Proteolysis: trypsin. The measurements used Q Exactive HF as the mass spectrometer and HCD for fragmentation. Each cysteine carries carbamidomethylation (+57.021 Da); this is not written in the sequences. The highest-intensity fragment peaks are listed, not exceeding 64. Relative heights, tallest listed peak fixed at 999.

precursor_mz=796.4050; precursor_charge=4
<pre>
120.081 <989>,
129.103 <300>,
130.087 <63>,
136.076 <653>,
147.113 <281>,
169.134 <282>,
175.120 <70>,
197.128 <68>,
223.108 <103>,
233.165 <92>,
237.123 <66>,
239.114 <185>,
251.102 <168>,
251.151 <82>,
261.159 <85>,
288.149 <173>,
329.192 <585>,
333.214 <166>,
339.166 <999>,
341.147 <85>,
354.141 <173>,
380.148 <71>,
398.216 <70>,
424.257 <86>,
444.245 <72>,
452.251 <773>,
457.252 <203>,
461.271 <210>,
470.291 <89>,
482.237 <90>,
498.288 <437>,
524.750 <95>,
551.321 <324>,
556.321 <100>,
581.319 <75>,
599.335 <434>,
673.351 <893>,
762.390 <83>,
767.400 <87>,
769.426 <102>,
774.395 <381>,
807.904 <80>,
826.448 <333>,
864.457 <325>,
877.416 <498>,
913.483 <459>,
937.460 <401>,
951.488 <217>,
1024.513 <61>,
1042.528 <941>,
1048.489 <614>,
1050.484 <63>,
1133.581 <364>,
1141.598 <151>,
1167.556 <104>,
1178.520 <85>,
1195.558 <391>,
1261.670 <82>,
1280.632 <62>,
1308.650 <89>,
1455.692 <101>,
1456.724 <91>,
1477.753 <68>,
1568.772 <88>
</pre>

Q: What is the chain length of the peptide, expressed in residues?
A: A total of 27 residues.

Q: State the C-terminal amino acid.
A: K = lysine.

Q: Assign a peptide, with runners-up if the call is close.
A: RMPITYDNGFLFIHTDKPVYTPDQSVK
Estimated probability: 0.99

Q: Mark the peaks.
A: 120.081 imm F, 129.103 y1-H2O, 130.087 y1-NH3, 136.076 imm Y, 147.113 y1, 169.134 PV-CO internal, 197.128 PV internal, 233.165 FL-CO internal, 239.114 HT internal, 251.151 IH internal, 261.159 FL internal, 288.149 b2, 333.214 y3, 341.147 PDQ internal, 354.141 HTD internal, 380.148 TYD internal, 398.216 FIH internal, 444.245 y4-NH3, 461.271 y4, 470.291 a4, 482.237 HTDK internal, 498.288 b4, 524.750 b9^2, 581.319 b5-H2O, 599.335 b5, 673.351 y6, 762.390 b6, 774.395 y7, 807.904 y14^2, 864.457 y15^2, 877.416 b7, 937.460 y8, 1048.489 b9, 1133.581 y10, 1167.556 a10, 1178.520 b10-NH3, 1195.558 b10, 1261.670 y11, 1308.650 b11, 1455.692 b12, 1477.753 y13, 1568.772 b13

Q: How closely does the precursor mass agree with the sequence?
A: Referenced to the computed m/z of 796.4049, the error is +0.1 ppm.